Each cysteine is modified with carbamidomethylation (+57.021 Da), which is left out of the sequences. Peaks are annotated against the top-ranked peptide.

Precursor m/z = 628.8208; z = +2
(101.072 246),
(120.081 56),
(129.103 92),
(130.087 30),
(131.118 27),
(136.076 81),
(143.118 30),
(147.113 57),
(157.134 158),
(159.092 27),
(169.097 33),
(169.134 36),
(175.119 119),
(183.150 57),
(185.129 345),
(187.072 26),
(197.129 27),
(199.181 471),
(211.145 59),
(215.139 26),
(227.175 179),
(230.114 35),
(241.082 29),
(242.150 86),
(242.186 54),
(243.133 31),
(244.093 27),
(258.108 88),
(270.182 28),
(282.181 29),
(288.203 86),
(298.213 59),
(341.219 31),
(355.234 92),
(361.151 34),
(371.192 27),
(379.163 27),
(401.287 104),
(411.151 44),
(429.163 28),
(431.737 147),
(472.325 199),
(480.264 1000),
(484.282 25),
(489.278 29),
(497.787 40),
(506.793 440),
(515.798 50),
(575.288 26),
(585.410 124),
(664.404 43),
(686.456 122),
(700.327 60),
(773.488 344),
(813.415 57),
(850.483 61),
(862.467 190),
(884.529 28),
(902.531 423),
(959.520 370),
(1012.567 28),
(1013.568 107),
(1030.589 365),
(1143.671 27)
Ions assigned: 129.103 = y_1-H2O, 136.076 = imm(Y), 850.483 = y_7, 147.113 = y_1, 664.404 = y_6, 130.087 = y_1-NH3, 244.093 = b_3, 159.092 = imm(W), 187.072 = b_2
Suggested sequence: ADGYWAAYIVK 0.90
PTMs: none
Calculated mass: 1255.6237 Da
Precursor mass error: +2.6 ppm
Share of listed intensity explained: 6%
Bonds covered: 5 of 10
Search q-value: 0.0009
Precursor neutral mass: 1255.627 Da
Likely interfering peptide: LLQESTLALLR/2 at m/z 628.88, with 175.119 = y_1, 227.175 = b_2, 288.203 = y_2, 355.234 = b_3, 401.287 = y_3, 472.325 = y_4, 585.410 = y_5, 686.456 = y_6, 773.488 = y_7, 902.531 = y_8, 1030.589 = y_9, 1143.671 = y_10

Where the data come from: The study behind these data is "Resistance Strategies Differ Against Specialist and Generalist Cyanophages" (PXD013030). Experimental condition: organism: Synechococcus; treatment: cyanophage infection. The protein sample was treated with trypsin for digestion. Spectra were recorded on Q Exactive using HCD fragmentation.